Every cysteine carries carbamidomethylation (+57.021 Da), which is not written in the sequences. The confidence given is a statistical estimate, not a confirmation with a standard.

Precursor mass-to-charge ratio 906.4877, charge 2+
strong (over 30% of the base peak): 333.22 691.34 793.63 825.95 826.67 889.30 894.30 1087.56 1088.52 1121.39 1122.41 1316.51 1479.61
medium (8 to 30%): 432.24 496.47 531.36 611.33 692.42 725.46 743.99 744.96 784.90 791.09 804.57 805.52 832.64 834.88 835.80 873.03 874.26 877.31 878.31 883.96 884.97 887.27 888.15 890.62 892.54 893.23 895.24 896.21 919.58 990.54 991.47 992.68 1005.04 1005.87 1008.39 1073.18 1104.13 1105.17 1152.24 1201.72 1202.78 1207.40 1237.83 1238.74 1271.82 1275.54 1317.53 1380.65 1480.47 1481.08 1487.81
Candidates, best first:
- IIVGIDNPADICVVSAR | 0.99
Mods: only the fixed ones; Calculated mass: 1810.9611 Da; Error: -0.2 ppm; Cleavages seen: 11 of 16; Protein match: Small ribosomal subunit protein uS2 (RPS0, A0A168BEG3); Residues: 66-82; Residues whose order the peaks leave open: G4-I5, P8-A9, S15-R17
Identified fragments: 333.22 y3 | 432.24 y4 | 531.36 y5 | 691.34 y6 | 804.57 y7 | 919.58 y8 | 1087.56 y10 | 1201.72 y11 | 1316.51 y12 | 743.99 y14²⁺ | 793.63 y15²⁺ | 496.47 b5 | 611.33 b6 | 725.46 b7 | 1008.39 b10 | 1121.39 b11 | 1380.65 b13 | 1479.61 b14 | 990.54 y9 or b10-H2O | 692.42 y6 iso1 | 1088.52 y10 iso1 | 1122.41 b11 iso1 | 1202.78 y11 iso1 | 1317.53 y12 iso1 | 1480.47 b14 iso1

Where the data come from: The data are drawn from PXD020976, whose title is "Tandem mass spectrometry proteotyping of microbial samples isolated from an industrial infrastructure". Microbial isolates from water of two industrial radionuclide storage pools were cultured and identified by tandem mass spectrometry proteotyping (phylopeptidomics). Each isolate proteome was analysed to determine its taxonomy, with no experimental comparison between conditions. Digest: trypsin. Tandem mass spectra were obtained on LTQ Orbitrap. Fragment tolerance: 0.5 m/z.